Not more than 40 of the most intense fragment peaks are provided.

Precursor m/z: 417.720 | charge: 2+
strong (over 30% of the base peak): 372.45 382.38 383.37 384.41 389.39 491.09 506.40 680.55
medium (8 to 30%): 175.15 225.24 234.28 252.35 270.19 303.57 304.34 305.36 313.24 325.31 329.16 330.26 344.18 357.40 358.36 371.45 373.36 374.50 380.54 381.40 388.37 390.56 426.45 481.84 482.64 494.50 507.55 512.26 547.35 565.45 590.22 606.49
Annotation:
m/z 234.28: y2
m/z 494.50: y4
m/z 565.45: y5
m/z 680.55: y6
m/z 389.39: y7 2+
m/z 270.19: b3
Proposed sequence: GPDAFISK
Confidence in the match: very strong, 99%
Alternative assignments: none in contention
Mods: none
Calculated monoisotopic mass: 833.4283 Da
Bonds covered: 5 of 7
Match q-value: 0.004
Peptide ends: one end was not made by the enzyme

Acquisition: Species sampled: Drosophila melanogaster. The sample was digested using trypsin. Instrument = LTQ Orbitrap Elite; fragmentation = CID. Expect fragment mass errors of up to 0.5 m/z.